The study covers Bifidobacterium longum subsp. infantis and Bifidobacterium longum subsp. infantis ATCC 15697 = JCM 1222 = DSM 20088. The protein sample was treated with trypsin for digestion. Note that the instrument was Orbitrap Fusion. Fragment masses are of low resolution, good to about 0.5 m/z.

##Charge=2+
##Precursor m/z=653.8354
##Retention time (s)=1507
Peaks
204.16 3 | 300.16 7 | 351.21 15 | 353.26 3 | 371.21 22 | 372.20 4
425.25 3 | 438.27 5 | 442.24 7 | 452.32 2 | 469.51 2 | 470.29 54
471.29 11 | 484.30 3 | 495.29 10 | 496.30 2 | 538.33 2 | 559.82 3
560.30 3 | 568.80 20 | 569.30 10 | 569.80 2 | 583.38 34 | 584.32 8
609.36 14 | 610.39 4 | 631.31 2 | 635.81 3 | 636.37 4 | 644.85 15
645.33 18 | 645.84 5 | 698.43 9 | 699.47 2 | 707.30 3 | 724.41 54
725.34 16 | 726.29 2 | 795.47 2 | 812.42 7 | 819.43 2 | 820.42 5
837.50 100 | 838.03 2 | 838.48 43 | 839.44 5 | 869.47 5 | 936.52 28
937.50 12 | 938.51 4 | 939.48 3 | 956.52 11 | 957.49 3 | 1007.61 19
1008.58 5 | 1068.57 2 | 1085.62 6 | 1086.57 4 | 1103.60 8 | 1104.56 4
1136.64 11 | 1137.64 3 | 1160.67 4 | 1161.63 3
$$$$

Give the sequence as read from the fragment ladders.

A neutral mass of 1305.656 Da follows from the precursor at m/z 653.8354 with charge 2+.

y ions read from the C-terminal end; the starting point is water plus a proton (19.018):
y2 204.16: +185.14 = possibly A + N, or G + K/Q
y3 351.21: +147.05 = F
y4 438.27: +87.06 = S
y5 495.29: +57.02 = G
y6 609.36: +114.07 = N
y7 724.41: +115.05 = D
y8 837.50: +113.09 = L/I
y9 936.52: +99.02 = V
y10 1007.61: +71.09 = A
y11 1136.64: +129.03 = E
From the final y ion to the full peptide (MH+): 170.02 = possibly A + V, or G + L/I

Take a proton (1.007) as the start and read the b series from the N-terminus:
b 300.16: +299.15 = possibly L/I + W
b 371.21: +71.05 = A
b 470.29: +99.08 = V
b 583.38: +113.09 = L/I
b 698.43: +115.05 = D
b 812.42: +113.99 = N
b 869.47: +57.05 = G
b 956.52: +87.05 = S
b 1103.60: +147.08 = F
b 1160.67: +57.07 = G
Delta mass, final b ion to full peptide (MH+ minus water): 127.98 = K/Q

Putting the steps together: [gap 170.02]EAVLDNGSFG(K/Q). This is not a full sequence. Read L as L or I.

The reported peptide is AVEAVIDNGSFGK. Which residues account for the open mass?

170.02: AV, 170.106 by calculation
The whole peptide comes to 1305.656 Da, against 1305.656 measured.

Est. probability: 0.99
Peak identities: {"y2": 204.16, "y3": 351.21, "y4": 438.27, "y5": 495.29, "y6": 609.36, "y7": 724.41, "y8": 837.50, "y9": 936.52, "y10": 1007.61, "y11": 1136.64, "y11²⁺": 568.80, "b3": 300.16, "b4": 371.21, "b5": 470.29, "b6": 583.38, "b7": 698.43, "b8": 812.42, "b9": 869.47, "b10": 956.52, "b11": 1103.60, "b12": 1160.67, "y7-NH3": 707.30, "y8-H2O": 819.43, "y8-NH3": 820.42, "b4-H2O": 353.26, "b5-H2O": 452.32, "b8-NH3": 795.47, "b11-H2O": 1085.62, "a5": 442.24, "prec-H2O²⁺": 644.85, "b4 isotope": 372.20, "b5 isotope": 471.29, "y5 isotope": 496.30, "b6 isotope": 584.32, "y6 isotope": 610.39, "b7 isotope": 699.47, "y7 isotope": 725.34, "y9 isotope": 937.50, "b10 isotope": 957.49, "y10 isotope": 1008.58, "b11 isotope": 1104.56, "y11 isotope": 1137.64, "b12 isotope": 1161.63}